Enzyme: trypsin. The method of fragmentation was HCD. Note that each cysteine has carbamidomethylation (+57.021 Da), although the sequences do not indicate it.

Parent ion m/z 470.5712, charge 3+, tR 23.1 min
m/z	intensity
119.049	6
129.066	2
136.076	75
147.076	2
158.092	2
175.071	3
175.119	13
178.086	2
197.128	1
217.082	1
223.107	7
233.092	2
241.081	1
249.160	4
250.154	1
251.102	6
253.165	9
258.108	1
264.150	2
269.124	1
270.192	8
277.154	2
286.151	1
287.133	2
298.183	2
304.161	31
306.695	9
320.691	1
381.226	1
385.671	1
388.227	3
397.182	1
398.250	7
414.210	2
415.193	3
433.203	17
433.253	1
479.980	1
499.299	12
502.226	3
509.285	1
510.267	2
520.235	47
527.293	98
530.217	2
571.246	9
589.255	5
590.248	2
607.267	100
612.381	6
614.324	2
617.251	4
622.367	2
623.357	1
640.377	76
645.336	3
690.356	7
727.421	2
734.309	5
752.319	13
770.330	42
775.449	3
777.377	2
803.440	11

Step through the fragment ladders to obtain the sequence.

Converting the precursor at m/z 470.5712 (3+) to neutral mass gives 1408.692 Da.

y ladder (C-terminus first), start = water + proton (19.018):
y1 175.119: +156.101 = R
y2 304.161: +129.042 = E
y3 433.203: +129.042 = E
y4 520.235: +87.032 = S
y5 607.267: +87.032 = S
y6 770.330: +163.063 = Y
Step from the final y ion to the whole peptide (MH+): 639.37 = an unread stretch

b series, read from the N-terminus, starting from a proton (1.007):
b2 270.192: +269.185 = a gap that may be L/I + R (this step gives no order)
b3 398.250: +128.058 = Q
b4 527.293: +129.043 = E
b5 640.377: +113.084 = L/I
b6 803.440: +163.063 = Y

What the steps support is <269.185>QELYSSEER; they leave the rest open. I and L are not distinguished.

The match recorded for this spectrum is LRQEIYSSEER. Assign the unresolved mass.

Gap 269.185 -> LR (269.185)
Calculated mass 1408.695 Da; observed 1408.692 Da.

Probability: 99%
Ion assignments: 136.076 immonium Y, 147.076 int SS-CO, 158.092 y1-NH3, 175.071 int SS, 175.119 y1, 217.082 int SE, 223.107 int YS-CO, 233.092 int YS-H2O, 249.160 int IY-CO, 251.102 int YS, 253.165 b2-NH3, 258.108 int QE, 264.150 b4(2+), 270.192 b2, 277.154 int IY, 286.151 y2-H2O, 287.133 y2-NH3, 304.161 y2, 320.691 b5(2+), 381.226 b3-NH3, 385.671 y6(2+), 398.250 b3, 414.210 int RQE, 415.193 y3-H2O, 433.203 y3, 499.299 a4, 502.226 y4-H2O, 509.285 b4-H2O, 510.267 b4-NH3, 520.235 y4, 527.293 b4, 589.255 y5-H2O, 607.267 y5, 612.381 a5, 622.367 b5-H2O, 640.377 b5, 752.319 y6-H2O, 770.330 y6, 775.449 a6, 803.440 b6